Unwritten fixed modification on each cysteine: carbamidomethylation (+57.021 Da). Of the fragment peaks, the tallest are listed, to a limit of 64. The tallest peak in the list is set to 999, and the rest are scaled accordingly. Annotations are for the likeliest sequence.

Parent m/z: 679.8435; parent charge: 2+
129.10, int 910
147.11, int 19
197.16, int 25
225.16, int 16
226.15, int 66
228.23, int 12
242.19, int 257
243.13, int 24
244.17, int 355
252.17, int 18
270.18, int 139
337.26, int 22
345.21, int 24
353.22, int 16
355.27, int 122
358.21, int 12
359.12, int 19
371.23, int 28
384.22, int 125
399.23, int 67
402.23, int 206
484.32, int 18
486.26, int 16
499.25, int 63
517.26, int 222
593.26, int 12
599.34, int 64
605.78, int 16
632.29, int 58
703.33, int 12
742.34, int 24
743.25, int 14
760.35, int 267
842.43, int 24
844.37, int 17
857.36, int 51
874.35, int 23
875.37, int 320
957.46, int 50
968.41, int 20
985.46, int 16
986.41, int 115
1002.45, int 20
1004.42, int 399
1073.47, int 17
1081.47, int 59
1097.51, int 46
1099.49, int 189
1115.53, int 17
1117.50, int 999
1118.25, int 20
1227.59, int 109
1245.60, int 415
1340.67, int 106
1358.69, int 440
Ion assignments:
129.10,y1-18
147.11,y1
225.16,b2-17
226.15,y2-18
242.19,b2
243.13,internal LE
244.17,y2
337.26,b3-18
345.21,y3
353.22,internal KLE-18
355.27,b3
371.23,internal KLE
384.22,y4-18
402.23,y4
484.32,b4
499.25,y5-18
517.26,y5
599.34,b5
632.29,y6
703.33,y7
742.34,y8-18
760.35,y8
842.43,b8
857.36,y9-18
875.37,y9
957.46,b9
986.41,y10-18
1004.42,y10
1097.51,b11-18
1099.49,y11-18
1115.53,b11
1117.50,y11
1227.59,y12-18
1245.60,y12
1358.69,precursor
Proposed peptide: IKLEDGADN[Deamidated]GTPK
Certainty: almost certain, 99%
Modified residues: deamidation on N9 | Calculated mass: 1357.6725 Da | Mass error: -0.1 ppm | Share of listed intensity explained: 90% | Bond coverage: 12 of 12 | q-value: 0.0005

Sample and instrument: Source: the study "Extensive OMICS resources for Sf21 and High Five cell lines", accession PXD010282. The study covers Spodoptera frugiperda and Trichoplusia ni. The sample: strain: High Five; material: cells; extract: tryptic peptides, high pH reversed-phase prefractionated; method: MaxQuant Andromeda peak list, HCD FTMS. Proteins were digested with trypsin. The peak lists were processed by MaxQuant, which moves fragments of known charge to their 1+ m/z.